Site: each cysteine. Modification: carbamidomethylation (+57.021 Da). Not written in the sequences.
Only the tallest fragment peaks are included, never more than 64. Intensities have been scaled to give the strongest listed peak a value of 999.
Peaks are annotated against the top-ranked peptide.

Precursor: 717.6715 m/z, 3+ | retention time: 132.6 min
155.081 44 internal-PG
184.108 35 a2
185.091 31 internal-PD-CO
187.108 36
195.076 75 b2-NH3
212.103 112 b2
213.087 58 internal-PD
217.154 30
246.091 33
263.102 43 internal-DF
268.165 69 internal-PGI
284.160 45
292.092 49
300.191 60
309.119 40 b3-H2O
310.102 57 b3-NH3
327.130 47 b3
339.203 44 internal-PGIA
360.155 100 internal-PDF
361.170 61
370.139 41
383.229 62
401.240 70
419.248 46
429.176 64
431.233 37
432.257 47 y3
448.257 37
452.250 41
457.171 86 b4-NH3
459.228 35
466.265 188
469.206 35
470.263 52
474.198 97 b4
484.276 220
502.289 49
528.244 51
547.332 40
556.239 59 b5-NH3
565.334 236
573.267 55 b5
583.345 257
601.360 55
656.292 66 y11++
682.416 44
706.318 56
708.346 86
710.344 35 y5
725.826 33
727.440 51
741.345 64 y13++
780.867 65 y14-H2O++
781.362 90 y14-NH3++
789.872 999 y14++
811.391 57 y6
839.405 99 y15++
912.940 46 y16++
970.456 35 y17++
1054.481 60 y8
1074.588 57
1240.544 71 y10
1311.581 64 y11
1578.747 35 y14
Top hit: NPDFVPGIAGENETYDREK (prob. 0.99)
Modifications: none
Elemental formula: C93H139N25O34
Matched intensity: 56%
Cleavages seen: 11 of 18
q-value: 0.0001

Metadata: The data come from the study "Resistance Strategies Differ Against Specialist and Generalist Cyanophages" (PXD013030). Proteins extracted in 2% SDC with sonication, reduced, alkylated and digested twice with trypsin, desalted on C18 tips; label-free reverse-phase nanoLC (180 min gradient) on a Q Exactive Plus, positive mode, top-10 HCD. Experimental condition: organism: Synechococcus; treatment: cyanophage infection. Digestion of the proteins employed trypsin. Precursors were fragmented using HCD.